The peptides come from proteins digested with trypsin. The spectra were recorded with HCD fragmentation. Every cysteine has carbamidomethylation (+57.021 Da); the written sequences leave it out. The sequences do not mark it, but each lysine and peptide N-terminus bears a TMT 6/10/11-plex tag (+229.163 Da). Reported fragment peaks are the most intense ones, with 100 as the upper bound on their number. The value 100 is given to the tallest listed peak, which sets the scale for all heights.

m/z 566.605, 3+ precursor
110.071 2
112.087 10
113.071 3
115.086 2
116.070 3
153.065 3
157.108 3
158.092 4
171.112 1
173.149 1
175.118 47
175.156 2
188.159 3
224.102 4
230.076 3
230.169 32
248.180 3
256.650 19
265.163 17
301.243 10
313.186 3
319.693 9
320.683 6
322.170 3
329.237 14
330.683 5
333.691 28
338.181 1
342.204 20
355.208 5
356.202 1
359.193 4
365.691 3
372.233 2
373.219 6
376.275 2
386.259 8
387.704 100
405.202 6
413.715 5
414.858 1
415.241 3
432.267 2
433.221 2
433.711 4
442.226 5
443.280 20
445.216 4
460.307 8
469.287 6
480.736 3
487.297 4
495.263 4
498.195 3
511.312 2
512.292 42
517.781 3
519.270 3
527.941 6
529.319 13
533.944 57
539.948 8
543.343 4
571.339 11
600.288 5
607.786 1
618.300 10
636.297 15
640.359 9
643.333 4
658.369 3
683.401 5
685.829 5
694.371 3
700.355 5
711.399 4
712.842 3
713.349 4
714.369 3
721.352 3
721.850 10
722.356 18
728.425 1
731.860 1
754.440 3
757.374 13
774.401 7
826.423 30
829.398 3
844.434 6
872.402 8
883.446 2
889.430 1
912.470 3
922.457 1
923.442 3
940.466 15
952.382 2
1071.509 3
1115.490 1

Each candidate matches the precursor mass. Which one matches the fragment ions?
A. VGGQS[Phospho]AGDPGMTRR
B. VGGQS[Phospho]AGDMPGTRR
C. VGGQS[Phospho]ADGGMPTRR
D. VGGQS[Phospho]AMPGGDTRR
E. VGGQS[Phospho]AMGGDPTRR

Answer: C

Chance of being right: 99%
Identified fragments: 387.70 -> y7^2+, 533.94 -> precursor-H3PO4^3+, 175.12 -> y1, 512.29 -> y4-NH3, 230.17 -> tag ion, 826.42 -> b7-H3PO4, 443.28 -> b3, 256.65 -> y4-NH3^2+, 265.16 -> y4^2+, 940.47 -> b9-H3PO4, 636.30 -> y13-H3PO4^2+, 329.24 -> b1, 529.32 -> y4, 757.37 -> y7-NH3, 571.34 -> b4, 112.09 -> imm R-NH3, 301.24 -> a1, 640.36 -> b5-H3PO4, 872.40 -> y8-NH3, 386.26 -> b2, 774.40 -> y7, 355.21 -> int PTR, 700.36 -> y6-NH3, 330.68 -> y5^2+, 643.33 -> y5-NH3, 158.09 -> y1-NH3, 711.40 -> b6-H3PO4, 445.22 -> y8^2+, 359.19 -> y6^2+, 543.34 -> a4, 1071.51 -> b10-H3PO4, 415.24 -> y3-NH3, 230.08 -> int DGG, 322.17 -> y5-NH3^2+, 480.74 -> y9^2+, 157.11 -> y1-H2O, 883.45 -> b8-H3PO4, 432.27 -> y3, 511.31 -> y4-H2O, 607.79 -> y12-H3PO4^2+, 889.43 -> y8